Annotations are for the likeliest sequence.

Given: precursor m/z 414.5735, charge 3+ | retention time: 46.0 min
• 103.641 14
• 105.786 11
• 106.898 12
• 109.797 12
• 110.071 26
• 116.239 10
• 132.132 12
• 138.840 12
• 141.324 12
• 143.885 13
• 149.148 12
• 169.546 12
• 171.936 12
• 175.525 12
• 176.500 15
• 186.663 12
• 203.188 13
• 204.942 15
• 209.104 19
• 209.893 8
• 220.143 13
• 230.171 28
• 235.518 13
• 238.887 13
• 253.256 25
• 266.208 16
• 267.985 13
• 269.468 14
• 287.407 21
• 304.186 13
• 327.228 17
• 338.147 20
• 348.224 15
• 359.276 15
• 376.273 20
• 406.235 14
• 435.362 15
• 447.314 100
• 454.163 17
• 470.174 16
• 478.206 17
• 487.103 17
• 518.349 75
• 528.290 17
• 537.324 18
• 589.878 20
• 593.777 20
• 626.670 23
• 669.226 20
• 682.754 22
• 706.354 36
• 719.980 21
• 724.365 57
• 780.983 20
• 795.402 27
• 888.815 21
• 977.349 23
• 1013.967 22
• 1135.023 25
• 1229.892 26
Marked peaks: [(110.071, "immonium H"), (209.104, "b2+"), (230.171, "intact tag"), (338.147, "b3+"), (376.273, "y1+"), (447.314, "y2+"), (518.349, "y3+"), (706.354, "b7-H2O+"), (724.365, "b7+"), (795.402, "b8+")]
Candidate: AHESLSVAAK[TMT6plex]
P(correct): 0.98
Mods: a TMT 6/10/11-plex tag on K10; Formula: C51[13C]4H93N14[15N]O17; Mass error: +0.7 ppm; Explained intensity: 34%; Cleavages seen: 5 of 9; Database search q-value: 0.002

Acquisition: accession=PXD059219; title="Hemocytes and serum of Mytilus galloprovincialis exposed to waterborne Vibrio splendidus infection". The sample was sourced from Mytilus galloprovincialis. Sample details: run type: fraction series; material: hemocytes; tmt mix: 5 control and 5 Vibrio splendidus infected pools; fraction: high pH fraction 5. The protease used was trypsin. Acquired on LTQ Orbitrap Elite.